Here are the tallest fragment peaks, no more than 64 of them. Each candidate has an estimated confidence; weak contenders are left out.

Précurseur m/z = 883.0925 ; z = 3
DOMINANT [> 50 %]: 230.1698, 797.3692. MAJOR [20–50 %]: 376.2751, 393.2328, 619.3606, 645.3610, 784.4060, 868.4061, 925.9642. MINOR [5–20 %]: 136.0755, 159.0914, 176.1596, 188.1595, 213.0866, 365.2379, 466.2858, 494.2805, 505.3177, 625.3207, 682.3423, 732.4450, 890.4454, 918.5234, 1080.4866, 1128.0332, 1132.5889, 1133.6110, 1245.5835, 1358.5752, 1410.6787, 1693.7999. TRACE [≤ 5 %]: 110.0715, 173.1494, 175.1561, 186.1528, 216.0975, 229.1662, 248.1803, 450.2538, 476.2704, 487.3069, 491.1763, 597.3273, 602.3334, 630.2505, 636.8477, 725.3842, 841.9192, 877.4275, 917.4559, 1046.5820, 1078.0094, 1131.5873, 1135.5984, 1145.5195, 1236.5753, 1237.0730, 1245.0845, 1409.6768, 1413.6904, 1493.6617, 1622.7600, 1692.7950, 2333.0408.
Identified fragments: y1 at 376.2751; y2 at 505.3177; y3 at 619.3606; y4 at 732.4450; y5 at 918.5234; y6 at 1046.5820; y7 at 1133.6110; y8++ at 645.3610; y10++ at 784.4060; y11++ at 841.9192; y12++ at 890.4454; y13++ at 925.9642; y17++ at 1128.0332; b1 at 393.2328; b2 at 494.2805; b3 at 625.3207; b4 at 682.3423; b5 at 797.3692; b6 at 868.4061; b8 at 1080.4866; b10 at 1358.5752; y2-H2O at 487.3069; y3-NH3 at 602.3334; y8-NH3++ at 636.8477; y13-NH3++ at 917.4559; b2-H2O at 476.2704; a1 at 365.2379; a2 at 466.2858; a3 at 597.3273; precursor-NH3+++ at 877.4275; internal-PD at 213.0866; internal-SQ at 216.0975; internal-PDYD at 491.1763; Imm-Y at 136.0755; Imm-W at 159.0914; tag ion at 230.1698
Proposed sequence: [+229.1629]-YTMGDAPDYDRSQWLNEK[+229.1629] - 0.99
Molecular formula: C111[13C]8H177N27[15N]2O37S
Calculated monoisotopic mass: 2646.2790 Da
Error: -8.8 ppm
Matched intensity: 82%
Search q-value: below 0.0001
Measured neutral mass: 2646.256 Da

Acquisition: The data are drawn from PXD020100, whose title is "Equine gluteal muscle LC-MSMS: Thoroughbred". The origin of the sample is Equus caballus. Proteolysis: trypsin. Instrument used: Q Exactive HF.